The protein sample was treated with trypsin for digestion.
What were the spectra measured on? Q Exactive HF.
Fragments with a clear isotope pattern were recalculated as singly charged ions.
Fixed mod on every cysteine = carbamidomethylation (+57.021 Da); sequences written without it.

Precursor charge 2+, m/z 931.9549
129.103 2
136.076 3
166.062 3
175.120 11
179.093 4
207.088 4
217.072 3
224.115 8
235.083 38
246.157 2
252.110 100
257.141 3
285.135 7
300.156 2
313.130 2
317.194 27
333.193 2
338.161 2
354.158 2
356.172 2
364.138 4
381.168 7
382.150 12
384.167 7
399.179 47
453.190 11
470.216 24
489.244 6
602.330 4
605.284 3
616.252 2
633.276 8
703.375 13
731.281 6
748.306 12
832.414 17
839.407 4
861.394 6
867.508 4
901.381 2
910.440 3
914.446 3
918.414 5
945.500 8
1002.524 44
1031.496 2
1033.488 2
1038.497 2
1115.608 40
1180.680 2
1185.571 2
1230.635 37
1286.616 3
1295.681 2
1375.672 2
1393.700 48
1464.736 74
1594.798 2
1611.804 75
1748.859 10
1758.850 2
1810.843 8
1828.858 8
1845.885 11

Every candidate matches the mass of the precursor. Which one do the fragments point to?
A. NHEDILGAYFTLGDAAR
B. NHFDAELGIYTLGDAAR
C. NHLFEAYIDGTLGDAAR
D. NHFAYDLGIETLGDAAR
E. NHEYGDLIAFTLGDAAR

It's D: NHFAYDLGIETLGDAAR. How many b and y ions does each candidate match? 9 for A, 11 for B, 9 for C, 23 for D and 9 for E.

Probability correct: 0.99
Labelled peaks: 175.120 [y1]; 246.157 [y2]; 317.194 [y3]; 489.244 [y5]; 602.330 [y6]; 703.375 [y7]; 832.414 [y8]; 945.500 [y9]; 1002.524 [y10]; 1115.608 [y11]; 1230.635 [y12]; 1393.700 [y13]; 1464.736 [y14]; 1611.804 [y15]; 1748.859 [y16]; 252.110 [b2]; 399.179 [b3]; 470.216 [b4]; 633.276 [b5]; 748.306 [b6]; 861.394 [b7]; 918.414 [b8]; 1031.496 [b9]; 235.083 [b2-NH3]; 381.168 [b3-H2O]; 382.150 [b3-NH3]; 453.190 [b4-NH3]; 616.252 [b5-NH3]; 731.281 [b6-NH3]; 901.381 [b8-NH3]; 224.115 [a2]; 605.284 [a5]; 257.141 [HF-CO internal]; 285.135 [HF internal]; 300.156 [GIE internal]; 356.172 [HFA internal]; 136.076 [imm Y]